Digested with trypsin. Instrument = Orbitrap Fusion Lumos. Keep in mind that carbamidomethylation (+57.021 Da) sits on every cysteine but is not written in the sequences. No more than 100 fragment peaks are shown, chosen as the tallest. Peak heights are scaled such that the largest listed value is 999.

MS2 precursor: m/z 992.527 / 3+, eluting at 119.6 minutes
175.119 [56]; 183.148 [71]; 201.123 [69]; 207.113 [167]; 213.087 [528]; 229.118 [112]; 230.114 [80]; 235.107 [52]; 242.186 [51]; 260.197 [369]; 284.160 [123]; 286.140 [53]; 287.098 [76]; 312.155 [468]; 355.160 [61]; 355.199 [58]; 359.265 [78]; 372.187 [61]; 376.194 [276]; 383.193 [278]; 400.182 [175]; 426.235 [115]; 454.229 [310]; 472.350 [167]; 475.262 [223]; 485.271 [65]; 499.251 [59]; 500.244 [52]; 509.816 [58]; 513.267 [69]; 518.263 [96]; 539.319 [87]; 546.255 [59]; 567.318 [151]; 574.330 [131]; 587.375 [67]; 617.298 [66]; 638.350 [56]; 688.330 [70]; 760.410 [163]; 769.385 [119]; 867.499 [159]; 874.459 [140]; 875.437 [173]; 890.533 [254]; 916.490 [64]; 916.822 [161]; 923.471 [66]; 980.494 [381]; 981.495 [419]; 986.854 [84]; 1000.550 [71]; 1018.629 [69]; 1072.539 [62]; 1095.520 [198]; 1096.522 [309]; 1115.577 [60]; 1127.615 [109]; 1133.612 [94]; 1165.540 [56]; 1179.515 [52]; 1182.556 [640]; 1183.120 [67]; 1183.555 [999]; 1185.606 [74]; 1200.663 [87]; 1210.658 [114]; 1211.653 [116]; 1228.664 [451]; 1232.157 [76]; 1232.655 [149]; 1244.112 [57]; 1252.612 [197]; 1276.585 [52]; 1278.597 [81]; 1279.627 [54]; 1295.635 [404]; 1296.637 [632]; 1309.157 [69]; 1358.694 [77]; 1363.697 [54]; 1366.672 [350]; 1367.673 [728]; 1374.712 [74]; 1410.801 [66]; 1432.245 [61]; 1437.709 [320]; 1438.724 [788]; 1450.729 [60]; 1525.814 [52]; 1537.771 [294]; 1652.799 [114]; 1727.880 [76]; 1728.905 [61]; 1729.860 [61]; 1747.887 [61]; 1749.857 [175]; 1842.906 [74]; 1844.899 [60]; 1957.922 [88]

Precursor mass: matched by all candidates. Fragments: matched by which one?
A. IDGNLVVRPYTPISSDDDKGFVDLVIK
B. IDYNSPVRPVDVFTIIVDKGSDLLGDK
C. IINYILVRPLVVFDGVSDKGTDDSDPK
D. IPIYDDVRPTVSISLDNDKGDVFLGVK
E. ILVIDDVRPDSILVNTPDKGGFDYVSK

Pick A, IDGNLVVRPYTPISSDDDKGFVDLVIK.

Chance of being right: 99%
Peaks accounted for: b11 (1228.664), y2 (260.197), y14 (1537.771), y8 (890.533), b23++ (1252.612), b4 (400.182), y4 (472.350), y25+++ M+1 (916.822), b8 (867.499), y22++ M+1 (1232.655), y16++ (874.459), y14++ (769.385), b11-NH3 (1211.653), b11-H2O (1210.658), b2 (229.118), b10 (1127.615), b18 (1957.922), a11 (1200.663), prec-NH3+++ (986.854), y3 (359.265), b25++ (1358.694), internal DGN (287.098), y22++ (1232.157), b16 (1727.880), b17 (1842.906), y9 (1018.629), a2 (201.123), b5 (513.267), b24++ (1309.157), y5 (587.375), a5 (485.271), y25+++ (916.490), a4 (372.187), y16 (1747.887), y13 (1450.729), y9++ (509.816), b23-NH3++ (1244.112), y12 (1363.697), b3 (286.140), b14 (1525.814), y2-H2O (242.186)
Likely co-fragmented peptide: AYPDVAALSDGYWVVSNR (2+, m/z 991.98): y1 (175.119), b2 (235.107), y3 (376.194), y4 (475.262), b5 (546.255), y5 (574.330), b7 (688.330), y6 (760.410), y7 (923.471), y8 (980.494), y9 (1095.520), y10 (1182.556), y11 (1295.635), y12 (1366.672), y13 (1437.709)